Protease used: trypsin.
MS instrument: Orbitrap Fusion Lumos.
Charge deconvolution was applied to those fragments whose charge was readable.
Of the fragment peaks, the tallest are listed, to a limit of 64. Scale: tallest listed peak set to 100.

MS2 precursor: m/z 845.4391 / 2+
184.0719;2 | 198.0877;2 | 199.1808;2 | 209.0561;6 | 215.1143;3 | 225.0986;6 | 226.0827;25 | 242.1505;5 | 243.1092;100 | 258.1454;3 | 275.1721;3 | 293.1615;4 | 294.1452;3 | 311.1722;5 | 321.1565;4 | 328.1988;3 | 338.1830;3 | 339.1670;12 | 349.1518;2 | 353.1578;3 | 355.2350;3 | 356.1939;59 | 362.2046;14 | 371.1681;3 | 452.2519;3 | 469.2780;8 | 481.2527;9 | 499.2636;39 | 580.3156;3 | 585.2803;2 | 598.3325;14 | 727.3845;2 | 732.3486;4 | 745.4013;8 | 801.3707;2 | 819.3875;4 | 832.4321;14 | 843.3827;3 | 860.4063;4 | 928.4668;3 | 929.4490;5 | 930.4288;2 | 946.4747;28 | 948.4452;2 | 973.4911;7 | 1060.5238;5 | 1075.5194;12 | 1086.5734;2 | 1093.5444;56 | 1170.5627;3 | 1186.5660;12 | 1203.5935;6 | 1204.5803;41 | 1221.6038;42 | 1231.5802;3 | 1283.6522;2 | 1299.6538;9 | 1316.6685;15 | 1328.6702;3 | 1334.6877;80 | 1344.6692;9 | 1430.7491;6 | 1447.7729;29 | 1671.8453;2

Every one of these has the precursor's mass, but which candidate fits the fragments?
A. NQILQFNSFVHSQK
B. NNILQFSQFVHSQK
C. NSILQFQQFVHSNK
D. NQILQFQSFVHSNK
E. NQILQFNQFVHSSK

Pick A, NQILQFNSFVHSQK. Matched b and y ions per candidate: 15 for A, 6 for B, 0 for C, 8 for D and 9 for E.

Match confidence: 99%
Annotated peaks: a(2) 215.1143, b(2)-H2O 225.0986, b(2)-NH3 226.0827, int. QI 242.1505, b(2) 243.1092, y(2)-NH3 258.1454, y(2) 275.1721, a(3) 328.1988, b(3)-H2O 338.1830, b(3)-NH3 339.1670, int. FNS 349.1518, int. HSQ 353.1578, int. QIL 355.2350, b(3) 356.1939, y(3) 362.2046, b(4)-NH3 452.2519, b(4) 469.2780, y(4)-H2O 481.2527, y(4) 499.2636, b(5)-NH3 580.3156, y(5) 598.3325, b(6)-NH3 727.3845, y(6) 745.4013, y(7) 832.4321, y(8)-NH3 929.4490, y(8) 946.4747, b(9)-NH3 1075.5194, y(9) 1093.5444, y(10)-H2O 1203.5935, y(10)-NH3 1204.5803, y(10) 1221.6038, y(11)-H2O 1316.6685, b(11) 1328.6702, y(11) 1334.6877, y(12)-NH3 1430.7491, y(12) 1447.7729